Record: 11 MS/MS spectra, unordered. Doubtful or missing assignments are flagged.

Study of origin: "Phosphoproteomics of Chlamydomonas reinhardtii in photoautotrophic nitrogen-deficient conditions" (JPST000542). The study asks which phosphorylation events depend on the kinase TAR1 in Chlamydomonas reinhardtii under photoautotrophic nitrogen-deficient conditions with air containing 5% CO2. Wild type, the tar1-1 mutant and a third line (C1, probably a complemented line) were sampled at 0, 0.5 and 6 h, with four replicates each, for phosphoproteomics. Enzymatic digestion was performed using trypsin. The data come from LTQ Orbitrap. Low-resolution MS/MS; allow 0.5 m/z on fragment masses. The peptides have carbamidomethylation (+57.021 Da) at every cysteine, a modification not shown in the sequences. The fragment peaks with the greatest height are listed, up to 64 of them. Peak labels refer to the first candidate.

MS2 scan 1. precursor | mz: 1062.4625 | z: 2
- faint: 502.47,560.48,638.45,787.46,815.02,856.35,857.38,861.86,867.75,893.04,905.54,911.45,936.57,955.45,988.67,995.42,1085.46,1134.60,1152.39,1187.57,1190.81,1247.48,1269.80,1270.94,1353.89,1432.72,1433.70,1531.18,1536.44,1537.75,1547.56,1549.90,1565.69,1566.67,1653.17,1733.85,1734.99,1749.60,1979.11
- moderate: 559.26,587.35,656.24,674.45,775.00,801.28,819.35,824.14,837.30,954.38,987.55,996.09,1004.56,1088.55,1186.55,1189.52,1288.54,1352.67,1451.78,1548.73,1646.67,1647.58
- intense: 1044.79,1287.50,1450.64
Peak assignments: 502.47 y4; 559.26 y5; 787.46 y7; 954.38 y8; 1085.46 y9; 1186.55 y10; 1287.50 y11; 1450.64 y12; 1646.67 y14; 824.14 y14²⁺; 1733.85 y15; 867.75 y15²⁺; 837.30 b8; 1565.69 b14; 856.35 y8-H3PO4; 936.57 y8-H2O; 987.55 y9-H3PO4; 1088.55 y10-H3PO4; 1189.52 y11-H3PO4; 1548.73 y14-H3PO4; 775.00 y14-H3PO4²⁺; 815.02 y14-H2O²⁺; 861.86 y16-H3PO4²⁺; 905.54 y17-H3PO4²⁺; 819.35 b8-H2O; 1152.39 b11-H2O; 1547.56 b14-H2O; 656.24 b7-H2O or y6-H2O; 674.45 y6 or b7; 1352.67 y12-H3PO4 or b13-H3PO4; 1432.72 b13-H2O or y12-H2O; 955.45 y8 isotope; 988.67 y9-H3PO4 isotope; 1187.57 y10 isotope; 1288.54 y11 isotope; 1549.90 y14-H3PO4 isotope; 1566.67 b14 isotope; 1647.58 y14 isotope; 1734.99 y15 isotope
Peptide candidates:
1. SESSSPVYTTMS[Phospho]LDGQNLK	0.95
Mods: phosphorylation on S12 | Explained intensity: 65% | Bond coverage: 10 of 18 | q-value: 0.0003

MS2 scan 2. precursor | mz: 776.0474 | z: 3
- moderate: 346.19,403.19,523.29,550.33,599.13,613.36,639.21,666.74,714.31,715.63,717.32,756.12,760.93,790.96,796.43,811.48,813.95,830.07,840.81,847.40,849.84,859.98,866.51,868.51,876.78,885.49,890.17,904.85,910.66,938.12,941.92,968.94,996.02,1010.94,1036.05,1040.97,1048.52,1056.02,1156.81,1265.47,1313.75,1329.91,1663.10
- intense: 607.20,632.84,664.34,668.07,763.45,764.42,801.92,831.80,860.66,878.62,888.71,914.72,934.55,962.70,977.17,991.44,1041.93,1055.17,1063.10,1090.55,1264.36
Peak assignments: 346.19 y4; 403.19 y5; 550.33 y6; 607.20 y7; 664.34 y8; 763.45 y9; 878.62 y10; 991.44 y11; 717.32 y16²⁺; 977.17 y21²⁺; 1264.36 b13; 632.84 b13²⁺; 668.07 b14²⁺; 831.80 b17²⁺; 860.66 b18²⁺; 888.71 b19²⁺; 962.70 b20²⁺; 1055.17 b23²⁺; 1090.55 b24²⁺; 796.43 b9-H3PO4; 811.48 b18-H3PO4²⁺; 941.92 b21-H3PO4²⁺; 1041.93 b24-H3PO4²⁺; 599.13 a6; 1265.47 b13 isotope
Peptide candidates:
1. LTSASS[Phospho]APVAALDALDVGGFGGAAK	0.55
2. LTSAS[Phospho]SAPVAALDALDVGGFGGAAK	0.20
3. LTS[Phospho]ASSAPVAALDALDVGGFGGAAK	0.15
4. LT[Phospho]SASSAPVAALDALDVGGFGGAAK	0.05
The site of the modification is ambiguous.

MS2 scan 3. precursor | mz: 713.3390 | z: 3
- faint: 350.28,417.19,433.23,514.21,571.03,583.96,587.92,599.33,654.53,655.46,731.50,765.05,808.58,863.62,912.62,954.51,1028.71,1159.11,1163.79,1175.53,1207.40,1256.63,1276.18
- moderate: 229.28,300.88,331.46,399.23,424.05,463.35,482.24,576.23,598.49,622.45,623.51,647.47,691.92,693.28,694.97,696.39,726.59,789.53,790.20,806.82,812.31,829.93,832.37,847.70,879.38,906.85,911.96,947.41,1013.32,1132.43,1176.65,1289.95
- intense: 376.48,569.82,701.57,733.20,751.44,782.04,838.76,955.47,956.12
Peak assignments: 654.53 y5; 751.44 y6; 376.48 y6²⁺; 623.51 y10²⁺; 731.50 y12²⁺; 782.04 y13²⁺; 838.76 y14²⁺; 911.96 y15²⁺; 955.47 y16²⁺; 1013.32 y17²⁺; 229.28 b2; 463.35 b4; 576.23 b5; 1175.53 b10; 789.53 y14-H3PO4²⁺
Peptide candidates:
1. IDSFLTESS[Phospho]DVLPEHIQK	0.60
2. IDSFLTES[Phospho]SDVLPEHIQK	0.25
3. IDSFLT[Phospho]ESSDVLPEHIQK	0.10
The site of the modification is ambiguous.

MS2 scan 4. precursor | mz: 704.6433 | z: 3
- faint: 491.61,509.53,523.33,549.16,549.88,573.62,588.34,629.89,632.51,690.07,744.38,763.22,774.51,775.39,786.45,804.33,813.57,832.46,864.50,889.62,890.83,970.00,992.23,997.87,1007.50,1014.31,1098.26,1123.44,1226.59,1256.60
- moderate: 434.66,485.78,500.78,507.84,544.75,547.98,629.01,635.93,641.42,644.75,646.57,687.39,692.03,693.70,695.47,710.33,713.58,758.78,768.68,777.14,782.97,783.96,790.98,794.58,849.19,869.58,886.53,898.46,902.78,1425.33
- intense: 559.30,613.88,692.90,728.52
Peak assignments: 559.30 y5; 687.39 y6; 886.53 y8; 507.84 y9²⁺; 635.93 y11²⁺; 485.78 b9²⁺; 1098.26 b10; 549.88 b10²⁺; 1226.59 b11; 613.88 b11²⁺; 713.58 b13²⁺; 744.38 b8-H3PO4; 500.78 b10-H3PO4²⁺; 1256.60 b12-H3PO4; 629.01 b12-H3PO4²⁺; 728.52 y13²⁺ or b14-H3PO4²⁺
Peptide candidates:
1. LTS[Phospho]MGSGQQQQQAQPATDR	0.40
2. LTSMGS[Phospho]GQQQQQAQPATDR	0.25
3. LT[Phospho]SMGSGQQQQQAQPATDR	0.25
The site of the modification is ambiguous.

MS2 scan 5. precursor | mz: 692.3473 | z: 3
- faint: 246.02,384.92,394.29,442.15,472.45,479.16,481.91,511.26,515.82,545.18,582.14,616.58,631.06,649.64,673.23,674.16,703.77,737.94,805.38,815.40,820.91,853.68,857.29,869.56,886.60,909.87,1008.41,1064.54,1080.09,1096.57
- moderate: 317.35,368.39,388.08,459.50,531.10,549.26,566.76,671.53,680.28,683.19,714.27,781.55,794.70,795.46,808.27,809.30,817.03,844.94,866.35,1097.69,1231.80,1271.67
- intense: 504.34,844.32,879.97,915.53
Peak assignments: 317.35 y3; 459.50 y5; 394.29 y9²⁺; 472.45 y11²⁺; 649.64 y15²⁺; 805.38 y19²⁺; 566.76 b13²⁺; 1231.80 b14; 616.58 b14²⁺; 737.94 b17²⁺; 809.30 b19²⁺; 879.97 b21²⁺; 915.53 b22²⁺; 368.39 b5-H3PO4; 671.53 b16-H2O²⁺; 680.28 b16²⁺ or b9-H3PO4; 844.32 y10 or b20²⁺
Peptide candidates:
1. AGS[Phospho]VAGPSAAVLAVGADAAAAAAR	0.50
2. AGSVAGPS[Phospho]AAVLAVGADAAAAAAR	0.40
The site of the modification is ambiguous.

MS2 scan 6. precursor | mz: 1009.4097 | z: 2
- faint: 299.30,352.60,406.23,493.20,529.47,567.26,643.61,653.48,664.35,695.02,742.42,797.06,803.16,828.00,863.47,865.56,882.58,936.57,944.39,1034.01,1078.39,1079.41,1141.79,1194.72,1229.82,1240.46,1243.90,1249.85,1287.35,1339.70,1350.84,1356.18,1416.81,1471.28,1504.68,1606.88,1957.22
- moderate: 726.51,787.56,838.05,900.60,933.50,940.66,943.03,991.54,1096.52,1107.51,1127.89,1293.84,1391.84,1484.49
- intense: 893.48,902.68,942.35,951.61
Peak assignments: 406.23 y4; 664.35 y6; 940.66 y8; 1107.51 y9; 1194.72 y10; 529.47 b6; 1078.39 b10; 742.42 b13²⁺; 1096.52 y10-H3PO4; 1391.84 y12-H3PO4; 1504.68 y13-H3PO4; 838.05 y15-H3PO4²⁺; 299.30 b4-H2O; 726.51 b8-H3PO4; 893.48 b9-H2O; 1079.41 b10 isotope
Peptide candidates:
1. GSTAVLS[Phospho]KSS[Phospho]FEEESGSR	0.60
2. GSTAVLS[Phospho]KS[Phospho]SFEEESGSR	0.15
3. GSTAVLSKS[Phospho]S[Phospho]FEEESGSR	0.05
4. GS[Phospho]TAVLSKSS[Phospho]FEEESGSR	0.05
The site of the modification is ambiguous.

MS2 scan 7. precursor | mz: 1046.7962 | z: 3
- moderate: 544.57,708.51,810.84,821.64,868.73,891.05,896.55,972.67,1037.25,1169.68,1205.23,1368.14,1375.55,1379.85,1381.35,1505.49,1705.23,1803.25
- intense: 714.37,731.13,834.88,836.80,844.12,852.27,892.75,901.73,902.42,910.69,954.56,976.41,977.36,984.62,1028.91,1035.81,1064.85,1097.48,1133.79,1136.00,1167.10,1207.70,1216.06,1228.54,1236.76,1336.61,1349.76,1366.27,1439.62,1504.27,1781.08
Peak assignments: 708.51 y6; 1097.48 y9; 1336.61 y12; 1169.68 b11; 731.13 b14²⁺; 1216.06 b23²⁺; 1366.27 b26²⁺; 1439.62 b27²⁺; 1504.27 b28²⁺; 1205.23 y22-H2O²⁺; 972.67 b20-H3PO4²⁺; 1133.79 b22-H2O²⁺; 1167.10 b23-H3PO4²⁺; 1375.55 a13; 901.73 b17²⁺ or b18-H3PO4²⁺
Peptide candidates:
1. M[Oxidation]GS[Phospho]LGLGQTLDSM[Oxidation]GQTLPAANQFGDQFEL	0.35
2. M[Oxidation]GSLGLGQT[Phospho]LDSM[Oxidation]GQTLPAANQFGDQFEL	0.20
3. other	0.45
The site of the modification is ambiguous.

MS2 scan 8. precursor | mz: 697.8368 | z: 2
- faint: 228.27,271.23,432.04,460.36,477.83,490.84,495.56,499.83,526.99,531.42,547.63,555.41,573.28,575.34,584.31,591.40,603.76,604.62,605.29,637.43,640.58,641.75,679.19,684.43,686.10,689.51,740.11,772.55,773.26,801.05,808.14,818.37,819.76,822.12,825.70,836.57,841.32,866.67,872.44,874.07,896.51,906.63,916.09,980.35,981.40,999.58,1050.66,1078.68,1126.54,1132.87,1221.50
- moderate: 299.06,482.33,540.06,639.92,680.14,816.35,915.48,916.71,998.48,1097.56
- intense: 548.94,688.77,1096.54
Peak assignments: 460.36 y4; 573.28 y5; 740.11 y6; 841.32 y7; 1096.54 y10; 548.94 y10²⁺; 584.31 y11²⁺; 228.27 b3; 299.06 b4; 981.40 y9-H2O; 998.48 y10-H3PO4; 499.83 y10-H3PO4²⁺; 1126.54 y12-H3PO4; 603.76 y12-H2O²⁺; 637.43 b8-H2O; 688.77 parent-H2O²⁺; 1097.56 y10 isotope
Peptide candidates:
1. AVGAPGTTS[Phospho]LDGLR	0.85
2. AVGAPGTT[Phospho]SLDGLR	0.10
The site of the modification is ambiguous.
Mods: phosphorylation on S9 | Explained intensity: 55% | Bond coverage: 6 of 13 | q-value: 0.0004

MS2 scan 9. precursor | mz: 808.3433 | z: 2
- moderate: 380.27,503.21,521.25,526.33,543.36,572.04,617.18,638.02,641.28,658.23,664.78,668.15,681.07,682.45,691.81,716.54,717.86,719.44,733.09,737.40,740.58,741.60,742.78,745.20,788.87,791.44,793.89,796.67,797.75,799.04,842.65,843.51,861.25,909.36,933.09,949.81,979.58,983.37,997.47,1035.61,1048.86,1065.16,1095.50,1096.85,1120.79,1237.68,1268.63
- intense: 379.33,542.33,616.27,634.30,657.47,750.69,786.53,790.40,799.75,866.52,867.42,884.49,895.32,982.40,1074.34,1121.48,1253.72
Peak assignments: 379.33 y3; 542.33 y4; 657.47 y5; 895.32 y7; 982.40 y8; 1095.50 y9; 1253.72 y11; 521.25 b6; 634.30 b7; 1074.34 b11; 1237.68 b12; 884.49 y8-H3PO4; 997.47 y9-H3PO4; 503.21 b6-H2O; 616.27 b7-H2O; 790.40 b9-H3PO4; 799.75 parent-H2O²⁺; 380.27 y3 isotope; 543.36 y4 isotope; 617.18 b7-H2O isotope; 791.44 b9-H3PO4 isotope; 983.37 y8 isotope
Peptide candidates:
1. FSGASAISS[Phospho]ADYFGR	0.90
2. FSGASAIS[Phospho]SADYFGR	0.10
The site of the modification is ambiguous.
Mods: phosphorylation on S9 | Explained intensity: 47% | Bond coverage: 7 of 14 | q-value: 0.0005

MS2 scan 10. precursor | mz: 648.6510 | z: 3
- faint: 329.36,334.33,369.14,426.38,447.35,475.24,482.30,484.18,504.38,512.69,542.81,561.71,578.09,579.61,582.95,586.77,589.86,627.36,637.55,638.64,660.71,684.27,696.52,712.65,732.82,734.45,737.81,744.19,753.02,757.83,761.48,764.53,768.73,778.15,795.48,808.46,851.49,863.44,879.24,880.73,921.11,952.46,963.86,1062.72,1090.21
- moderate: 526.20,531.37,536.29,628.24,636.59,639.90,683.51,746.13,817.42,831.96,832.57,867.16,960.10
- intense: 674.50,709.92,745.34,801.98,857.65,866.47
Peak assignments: 952.46 y8; 561.71 y10²⁺; 674.50 y13²⁺; 709.92 y14²⁺; 745.34 y15²⁺; 801.98 y16²⁺; 866.47 y17²⁺; 696.52 y15-H3PO4²⁺; 753.02 y16-H3PO4²⁺; 817.42 y17-H3PO4²⁺; 857.65 y17-H2O²⁺; 734.45 b16-H3PO4²⁺; 526.20 y9²⁺ or b5
Peptide candidates:
1. LVELAAPAGAVTS[Phospho]PHAGM[Oxidation]R	0.90
2. LVELAAPAGAVT[Phospho]SPHAGM[Oxidation]R	0.05
The site of the modification is ambiguous.
Mods: phosphorylation on S13 and oxidation on M18 | Explained intensity: 57% | Bond coverage: 7 of 18 | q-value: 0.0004

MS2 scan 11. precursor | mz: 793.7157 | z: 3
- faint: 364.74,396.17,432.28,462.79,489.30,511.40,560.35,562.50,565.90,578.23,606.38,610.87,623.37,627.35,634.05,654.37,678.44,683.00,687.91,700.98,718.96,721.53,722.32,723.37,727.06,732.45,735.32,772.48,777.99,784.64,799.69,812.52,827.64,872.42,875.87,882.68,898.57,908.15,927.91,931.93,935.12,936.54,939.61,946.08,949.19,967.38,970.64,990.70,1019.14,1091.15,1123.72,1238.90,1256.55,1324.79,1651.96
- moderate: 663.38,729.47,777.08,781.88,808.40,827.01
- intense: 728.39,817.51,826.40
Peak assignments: 489.30 y5; 560.35 y6; 728.39 y8; 364.74 y8²⁺; 898.57 y10; 1123.72 y13; 562.50 y13²⁺; 1091.15 y22²⁺; 967.38 b8; 1256.55 b11; 777.08 b15²⁺; 826.40 b16²⁺; 946.08 b19²⁺; 817.51 b16-H2O²⁺; 729.47 y8 isotope
Peptide candidates:
1. TPSY[Phospho]TSLHTSTPGAAVPAAAATAR	0.50
2. TPS[Phospho]YTSLHTSTPGAAVPAAAATAR	0.15
3. T[Phospho]PSYTSLHTSTPGAAVPAAAATAR	0.10
4. TPSYT[Phospho]SLHTSTPGAAVPAAAATAR	0.10
5. other	0.15
The site of the modification is ambiguous.